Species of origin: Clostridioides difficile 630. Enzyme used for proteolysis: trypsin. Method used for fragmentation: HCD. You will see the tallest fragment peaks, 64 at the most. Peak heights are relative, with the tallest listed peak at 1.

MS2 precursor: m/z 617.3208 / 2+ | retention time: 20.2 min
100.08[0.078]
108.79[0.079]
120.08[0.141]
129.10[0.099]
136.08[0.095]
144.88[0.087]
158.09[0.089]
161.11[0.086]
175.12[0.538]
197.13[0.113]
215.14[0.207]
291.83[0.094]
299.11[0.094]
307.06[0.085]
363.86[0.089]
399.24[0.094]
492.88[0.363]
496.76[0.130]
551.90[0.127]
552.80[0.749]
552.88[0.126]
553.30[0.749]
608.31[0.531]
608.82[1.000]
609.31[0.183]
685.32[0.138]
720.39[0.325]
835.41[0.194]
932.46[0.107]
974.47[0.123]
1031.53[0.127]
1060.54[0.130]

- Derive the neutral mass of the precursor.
  Taking the proton mass 1.00728 off the m/z and then multiplying by 2 gives 1232.627 Da.

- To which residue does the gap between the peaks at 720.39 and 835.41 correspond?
  The peaks are 115.02 apart, matching aspartate (D) with residue mass 115.03.

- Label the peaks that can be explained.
  120.08 -> imm. F | 158.09 -> y1-NH3+ | 175.12 -> y1+ | 215.14 -> a2+ | 399.24 -> b3+ | 552.80 -> y9++ | 553.30 -> y9++ 13C | 608.31 -> prec-H2O++ | 685.32 -> b6+ | 720.39 -> y6+ | 835.41 -> y7+ | 974.47 -> y8-NH3+

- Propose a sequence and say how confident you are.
  1. EIRDGNVFQR (high, 98%)

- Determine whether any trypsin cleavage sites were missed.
  1 missed, following R3.

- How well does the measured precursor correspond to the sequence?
  Theoretical m/z 617.3204; mass error +0.7 ppm.

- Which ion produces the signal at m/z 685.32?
  The m/z 685.32 peak is b6+, meaning the first 6 residues (EIRDGN), charge 1+.

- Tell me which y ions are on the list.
  y1, y6, y7 and y9.